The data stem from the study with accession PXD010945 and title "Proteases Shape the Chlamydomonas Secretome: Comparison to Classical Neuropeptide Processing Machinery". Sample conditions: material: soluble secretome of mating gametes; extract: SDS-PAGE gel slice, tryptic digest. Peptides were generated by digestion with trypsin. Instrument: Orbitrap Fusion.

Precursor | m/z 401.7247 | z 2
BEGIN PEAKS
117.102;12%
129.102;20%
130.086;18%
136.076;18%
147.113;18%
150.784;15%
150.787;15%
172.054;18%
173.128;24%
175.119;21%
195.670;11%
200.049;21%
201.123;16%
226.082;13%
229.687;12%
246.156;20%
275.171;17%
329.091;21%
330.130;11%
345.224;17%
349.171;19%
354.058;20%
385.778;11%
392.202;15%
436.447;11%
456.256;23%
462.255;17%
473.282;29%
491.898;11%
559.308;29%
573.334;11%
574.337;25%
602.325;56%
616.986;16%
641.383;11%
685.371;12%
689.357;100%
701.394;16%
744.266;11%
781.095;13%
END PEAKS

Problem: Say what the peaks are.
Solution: 173.128 = a2 | 175.119 = y1 | 201.123 = b2 | 246.156 = y2 | 345.224 = y3 | 456.256 = y4-17 | 473.282 = y4 | 602.325 = y5 | 689.357 = y6

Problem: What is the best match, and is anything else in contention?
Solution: LSEQVAR, 99%

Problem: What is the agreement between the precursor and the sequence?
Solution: Using the theoretical m/z of 401.7245, one obtains an error of +0.5 ppm.

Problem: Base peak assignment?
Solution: m/z 689.357 is y6: the last 6 residues (SEQVAR), charge 1+.

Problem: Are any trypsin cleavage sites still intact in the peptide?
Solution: No, none.

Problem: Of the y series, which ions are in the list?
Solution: y1, y2, y3, y4, y5 and y6.